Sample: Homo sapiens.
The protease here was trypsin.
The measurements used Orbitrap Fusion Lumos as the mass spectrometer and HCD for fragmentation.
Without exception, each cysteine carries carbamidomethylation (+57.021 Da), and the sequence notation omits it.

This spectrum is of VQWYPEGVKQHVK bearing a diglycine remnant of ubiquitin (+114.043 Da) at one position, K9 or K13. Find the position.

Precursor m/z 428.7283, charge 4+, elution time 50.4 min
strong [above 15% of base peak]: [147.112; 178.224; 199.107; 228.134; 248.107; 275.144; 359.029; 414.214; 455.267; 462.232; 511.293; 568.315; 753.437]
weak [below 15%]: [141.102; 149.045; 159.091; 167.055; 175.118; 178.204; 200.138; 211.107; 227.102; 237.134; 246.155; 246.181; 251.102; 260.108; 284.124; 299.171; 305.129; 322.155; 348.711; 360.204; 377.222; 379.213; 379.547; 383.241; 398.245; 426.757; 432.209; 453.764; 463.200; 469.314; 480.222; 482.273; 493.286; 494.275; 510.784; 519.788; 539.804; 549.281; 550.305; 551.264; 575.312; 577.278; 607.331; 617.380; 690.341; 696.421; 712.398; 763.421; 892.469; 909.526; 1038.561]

K9 bears the modification, and the peptide is VQWYPEGVK(+114.04)QHVK. Checked against y1 at 147.112, y2 at 246.181 and y3 at 383.241: K9 fits, no fit for K13.

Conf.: confident, 99%
Peak assignments:
y1: 147.112
y2: 246.181
y3: 383.241
y5: 753.437
y5(2+): 377.222
y6(2+): 426.757
y7: 909.526
y7(2+): 455.267
y8: 1038.561
y8(2+): 519.788
y9(2+): 568.315
y9(3+): 379.213
b2: 228.134
b3: 414.214
b4: 577.278
y4-H2O: 493.286
y4-NH3: 494.275
y8-H2O(2+): 510.784
b2-NH3: 211.107
a2: 200.138
a4: 549.281
int(PE-CO): 199.107
int(PE): 227.102
int(HV): 237.134
int(PEG): 284.124
int(VK(+114.04)QH): 607.331
W immonium: 159.091